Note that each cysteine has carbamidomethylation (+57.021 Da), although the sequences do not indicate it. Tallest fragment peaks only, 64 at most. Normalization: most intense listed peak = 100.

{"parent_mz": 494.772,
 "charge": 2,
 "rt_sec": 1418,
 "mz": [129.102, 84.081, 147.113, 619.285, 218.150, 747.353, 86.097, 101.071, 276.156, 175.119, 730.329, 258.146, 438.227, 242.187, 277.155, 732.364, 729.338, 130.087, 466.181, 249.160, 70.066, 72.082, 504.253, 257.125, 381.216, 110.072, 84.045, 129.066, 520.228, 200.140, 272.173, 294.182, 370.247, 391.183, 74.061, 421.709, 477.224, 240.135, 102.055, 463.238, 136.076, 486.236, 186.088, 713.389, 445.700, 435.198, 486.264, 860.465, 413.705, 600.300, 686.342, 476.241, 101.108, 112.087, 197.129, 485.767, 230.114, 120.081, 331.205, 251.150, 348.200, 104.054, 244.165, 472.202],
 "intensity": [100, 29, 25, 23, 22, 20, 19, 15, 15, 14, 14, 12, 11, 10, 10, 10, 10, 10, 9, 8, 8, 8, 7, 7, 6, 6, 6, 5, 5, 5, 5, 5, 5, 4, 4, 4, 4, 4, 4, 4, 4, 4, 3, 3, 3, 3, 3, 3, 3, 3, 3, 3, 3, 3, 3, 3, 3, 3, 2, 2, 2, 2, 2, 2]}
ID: LKQVEDEK (0.99)
Mods: none; Chemical formula: C42H73N11O16; Bond coverage: 7 of 7; Protein match: Myosin-9 (MYH9, P35579); Location: 1331-1338; Precursor neutral mass: 987.529 Da; Stretches of unproven order: none
Assignments: [(72.082, "immonium V"), (84.045, "immonium E-H2O"), (84.081, "immonium K-NH3"), (86.097, "immonium L/I"), (101.071, "immonium Q"), (101.108, "immonium K"), (102.055, "immonium E"), (129.102, "y_1-H2O"), (130.087, "y_1-NH3"), (147.113, "y_1"), (242.187, "b_2"), (258.146, "y_2-H2O"), (276.156, "y_2"), (370.247, "b_3"), (391.183, "y_3"), (438.227, "y_7++"), (472.202, "internal QVED"), (485.767, "precursor-H2O++"), (520.228, "y_4"), (713.389, "b_6"), (729.338, "y_6-H2O"), (730.329, "y_6-NH3"), (747.353, "y_6")]

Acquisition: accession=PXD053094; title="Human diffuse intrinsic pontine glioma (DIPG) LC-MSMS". The sample was taken from Homo sapiens. Conditions of this sample: material: anti-Flag immunoprecipitate from whole-cell lysate; extract: Flag affinity pull-down, SDS-PAGE gel bands. The enzyme used for digestion was trypsin. Recorded with HCD fragmentation (instrument: Q Exactive HF).